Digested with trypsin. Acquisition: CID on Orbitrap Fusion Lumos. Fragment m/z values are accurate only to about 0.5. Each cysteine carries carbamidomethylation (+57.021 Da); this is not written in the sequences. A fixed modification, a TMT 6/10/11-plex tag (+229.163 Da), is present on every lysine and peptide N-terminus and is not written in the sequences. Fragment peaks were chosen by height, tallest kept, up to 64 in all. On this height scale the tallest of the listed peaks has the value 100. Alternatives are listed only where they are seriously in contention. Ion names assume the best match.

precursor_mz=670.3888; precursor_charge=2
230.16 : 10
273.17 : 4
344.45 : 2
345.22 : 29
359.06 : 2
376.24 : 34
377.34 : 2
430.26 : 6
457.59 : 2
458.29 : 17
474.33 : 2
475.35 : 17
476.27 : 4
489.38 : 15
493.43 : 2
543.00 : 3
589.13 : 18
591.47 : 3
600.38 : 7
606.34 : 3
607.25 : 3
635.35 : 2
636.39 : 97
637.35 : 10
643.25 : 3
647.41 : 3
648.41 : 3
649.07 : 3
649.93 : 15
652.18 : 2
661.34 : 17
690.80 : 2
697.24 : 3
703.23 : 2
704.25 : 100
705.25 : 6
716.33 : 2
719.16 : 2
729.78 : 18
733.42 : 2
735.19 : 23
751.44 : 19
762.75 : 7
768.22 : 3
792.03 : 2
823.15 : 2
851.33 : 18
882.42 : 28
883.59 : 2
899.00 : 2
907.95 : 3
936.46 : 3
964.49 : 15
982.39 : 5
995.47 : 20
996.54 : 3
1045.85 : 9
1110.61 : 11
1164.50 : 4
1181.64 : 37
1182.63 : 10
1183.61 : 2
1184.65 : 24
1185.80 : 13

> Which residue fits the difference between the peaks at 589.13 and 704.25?
Gap 115.12: aspartate (D), residue mass 115.03.

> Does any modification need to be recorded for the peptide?
None.

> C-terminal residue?
K, lysine.

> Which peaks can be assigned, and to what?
{"y1 +K": 376.24, "y2 +L": 489.38, "y3 +F": 636.39, "y4 +D": 751.44, "y5 +M": 882.42, "y6 +I": 995.47, "b1 +D": 345.22, "b2 +I": 458.29, "b3 +M": 589.13, "b4 +D": 704.25, "b5 +F": 851.33, "b6 +L": 964.49, "y4-H2O": 733.42, "a2": 430.26, "a6": 936.46, "p-H2O++": 661.34, "y1 13C": 377.34, "y3 13C": 637.35, "b4 13C": 705.25, "y5 13C": 883.59, "y6 13C": 996.54}

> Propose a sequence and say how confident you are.
DIMDFLK (confident)